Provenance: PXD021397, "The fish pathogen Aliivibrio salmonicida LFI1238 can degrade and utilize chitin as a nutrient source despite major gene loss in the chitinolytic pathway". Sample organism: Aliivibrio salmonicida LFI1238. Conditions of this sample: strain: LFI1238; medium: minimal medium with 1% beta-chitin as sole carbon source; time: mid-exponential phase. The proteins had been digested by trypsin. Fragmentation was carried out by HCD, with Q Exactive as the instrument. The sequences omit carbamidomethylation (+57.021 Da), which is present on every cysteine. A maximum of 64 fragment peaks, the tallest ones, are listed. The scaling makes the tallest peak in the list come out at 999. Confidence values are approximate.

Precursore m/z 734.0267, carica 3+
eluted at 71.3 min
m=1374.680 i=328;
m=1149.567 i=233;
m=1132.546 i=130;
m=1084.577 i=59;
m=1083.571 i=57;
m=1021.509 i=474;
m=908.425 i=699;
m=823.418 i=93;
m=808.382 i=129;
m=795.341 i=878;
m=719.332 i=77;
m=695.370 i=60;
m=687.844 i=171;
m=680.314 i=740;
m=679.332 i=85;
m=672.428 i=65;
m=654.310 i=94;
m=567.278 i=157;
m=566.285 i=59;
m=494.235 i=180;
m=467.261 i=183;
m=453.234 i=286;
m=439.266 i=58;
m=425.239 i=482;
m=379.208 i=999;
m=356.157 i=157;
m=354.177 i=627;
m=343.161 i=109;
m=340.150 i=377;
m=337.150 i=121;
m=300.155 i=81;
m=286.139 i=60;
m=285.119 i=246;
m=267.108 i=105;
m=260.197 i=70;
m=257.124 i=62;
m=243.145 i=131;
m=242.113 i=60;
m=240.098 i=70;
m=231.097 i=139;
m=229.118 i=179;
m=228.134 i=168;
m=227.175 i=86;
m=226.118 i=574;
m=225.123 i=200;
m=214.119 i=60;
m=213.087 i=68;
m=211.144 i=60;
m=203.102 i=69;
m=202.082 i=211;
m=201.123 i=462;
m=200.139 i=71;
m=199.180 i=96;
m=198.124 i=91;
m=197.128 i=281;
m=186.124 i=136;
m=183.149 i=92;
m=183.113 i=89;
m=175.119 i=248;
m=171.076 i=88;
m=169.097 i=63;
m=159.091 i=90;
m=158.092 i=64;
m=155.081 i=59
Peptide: [-17.0265]-QIDINSTAPQQLIDWDGFR
Probability: 0.99
Other contenders: none close
Elemental formula: C98H146N26O32 | Theoretical neutral mass: 2199.0596 Da | Share of listed intensity explained: 81% | Protein: 2',3'-cyclic-nucleotide 2'-phosphodiesterase/3'-nucleotidase (cpdB, B6ELP1) | Position in protein: 480-498 | Organism: Aliivibrio salmonicida
Peaks accounted for:
175.12,y1
379.21,y3
494.24,y4
680.31,y5
795.34,y6
908.43,y7
1021.51,y8
1149.57,y9
1374.68,y11
687.84,y11^2
225.12,b2
340.15,b3
453.23,b4
567.28,b5
654.31,b6
158.09,y1-NH3
1132.55,y9-NH3
566.29,y9-H2O^2
679.33,y11-NH3^2
808.38,b8-H2O
197.13,a2
425.24,a4
169.10,int AP
198.12,int PQ-CO
199.18,int LI-CO
200.14,int IN-CO
201.12,int ID-CO
202.08,int NS
226.12,int PQ
227.18,int LI
228.13,int IN
229.12,int ID
257.12,int QQ
343.16,int DIN
354.18,int PQQ
467.26,int PQQL
695.37,int PQQLID
159.09,immonium W